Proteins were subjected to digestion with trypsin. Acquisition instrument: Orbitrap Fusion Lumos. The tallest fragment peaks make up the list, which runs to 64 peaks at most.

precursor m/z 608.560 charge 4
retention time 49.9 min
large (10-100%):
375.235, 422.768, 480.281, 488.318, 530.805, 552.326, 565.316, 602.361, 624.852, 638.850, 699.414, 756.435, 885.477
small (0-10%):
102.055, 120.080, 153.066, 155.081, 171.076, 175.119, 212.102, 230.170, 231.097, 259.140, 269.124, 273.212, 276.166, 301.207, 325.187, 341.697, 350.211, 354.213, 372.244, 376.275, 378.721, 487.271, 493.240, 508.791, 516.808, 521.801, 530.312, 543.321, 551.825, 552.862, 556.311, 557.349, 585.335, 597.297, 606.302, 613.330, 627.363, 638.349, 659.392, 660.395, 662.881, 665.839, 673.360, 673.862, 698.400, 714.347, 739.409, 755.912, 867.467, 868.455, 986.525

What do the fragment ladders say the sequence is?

A neutral mass of 2430.211 Da follows from the precursor at m/z 608.560 with charge 4+.

The y ions, taken from the C-terminus, build up from water plus a proton (19.018):
y1 175.119: +156.101 = R
y2 276.166: +101.047 = T
y3 375.235: +99.069 = V
y4 488.318: +113.083 = L/I
y5 602.361: +114.043 = N
y6 699.414: +97.053 = P
y7 756.435: +57.021 = G
y8 885.477: +129.042 = E
y9 986.525: +101.048 = T
How far from the last y ion to MH+? 1444.69 = residues left unassigned

b series, N-terminal end first, starting from the mass of a proton (1.007):
b1 301.207: +300.200 = A with the terminal +229.16
b2 372.244: +71.037 = A
b3 487.271: +115.027 = D

Joining the ladders at b 487.271 and y 986.525: 958.43 = residues left unassigned

Result: (+229.16)-AAD[958.43 Da]TEGPNLVTR, incomplete where a mass is shown. Read L as L or I.

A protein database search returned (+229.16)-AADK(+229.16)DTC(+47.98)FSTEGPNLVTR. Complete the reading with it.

K(+229.16)DTC(+47.98)FS weighs 958.427, for the gap of 958.43.
Peptide mass: 2430.210 Da (calculated).

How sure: highly likely, 90%
Peak labels: E immonium 102.055; F immonium 120.080; int(GP) 155.081; y1 175.119; int(PN) 212.102; whole tag 230.170; int(TE) 231.097; y2-NH3 259.140; int(GPN) 269.124; a1 273.212; y2 276.166; b1 301.207; int(PNL) 325.187; y6-NH3^2+ 341.697; y6^2+ 350.211; b2 372.244; y3 375.235; y7^2+ 378.721; b4^2+ 422.768; b5^2+ 480.281; b3 487.271; y4 488.318; b6-H2O^2+ 521.801; b6^2+ 530.805; y5-NH3 585.335; b7-H2O^2+ 597.297; y5 602.361; b7^2+ 606.302; y6 699.414; b9-H2O^2+ 714.347; y7-NH3 739.409; y7 756.435; y8-H2O 867.467; y8-NH3 868.455; y8 885.477; y9 986.525